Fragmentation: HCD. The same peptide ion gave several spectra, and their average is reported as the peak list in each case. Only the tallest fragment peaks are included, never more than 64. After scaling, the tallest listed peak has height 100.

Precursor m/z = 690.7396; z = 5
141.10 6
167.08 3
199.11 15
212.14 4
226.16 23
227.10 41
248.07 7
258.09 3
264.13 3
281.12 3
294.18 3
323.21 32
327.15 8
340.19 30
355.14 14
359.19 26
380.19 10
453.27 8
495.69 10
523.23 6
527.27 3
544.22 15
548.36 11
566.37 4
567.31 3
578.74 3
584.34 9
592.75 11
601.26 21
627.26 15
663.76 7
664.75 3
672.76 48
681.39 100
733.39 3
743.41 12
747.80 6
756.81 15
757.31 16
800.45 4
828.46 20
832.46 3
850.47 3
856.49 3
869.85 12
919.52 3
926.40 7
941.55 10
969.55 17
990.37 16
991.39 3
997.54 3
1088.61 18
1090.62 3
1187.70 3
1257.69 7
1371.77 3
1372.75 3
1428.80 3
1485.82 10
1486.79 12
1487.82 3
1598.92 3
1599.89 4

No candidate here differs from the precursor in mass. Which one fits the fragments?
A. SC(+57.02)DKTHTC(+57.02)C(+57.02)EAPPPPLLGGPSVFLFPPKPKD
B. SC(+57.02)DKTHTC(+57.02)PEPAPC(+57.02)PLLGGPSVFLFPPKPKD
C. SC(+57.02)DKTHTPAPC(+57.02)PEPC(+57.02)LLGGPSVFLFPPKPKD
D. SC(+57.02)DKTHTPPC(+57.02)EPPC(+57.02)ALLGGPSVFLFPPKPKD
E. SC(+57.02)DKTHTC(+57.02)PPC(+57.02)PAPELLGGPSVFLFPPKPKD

E.

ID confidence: confident
Ions assigned: 199.11 (internal PE-CO), 226.16 (internal PK), 227.10 (internal PE), 248.07 (b2), 258.09 (internal C(+57.02)P), 323.21 (internal PPK), 340.19 (internal PEL), 355.14 (internal C(+57.02)PP), 359.19 (y3), 453.27 (internal PELL), 495.69 (b8^2), 523.23 (internal PPC(+57.02)PA), 544.22 (b9^2), 548.36 (internal PPKPK), 567.31 (y5-NH3), 584.34 (y5), 592.75 (b10^2), 663.76 (b11-H2O^2), 672.76 (b11^2), 681.39 (y6), 743.41 (y14^2), 747.80 (b13-H2O^2), 756.81 (b13^2), 757.31 (b13^2 isotope), 828.46 (y7), 856.49 (y16^2), 869.85 (b15^2), 926.40 (b16^2), 941.55 (y8), 969.55 (y18^2), 990.37 (b8), 991.39 (b8 isotope), 1088.61 (y9), 1187.70 (y10), 1257.69 (y11-NH3), 1371.77 (y12), 1372.75 (y12 isotope), 1428.80 (y13), 1485.82 (y14), 1598.92 (y15)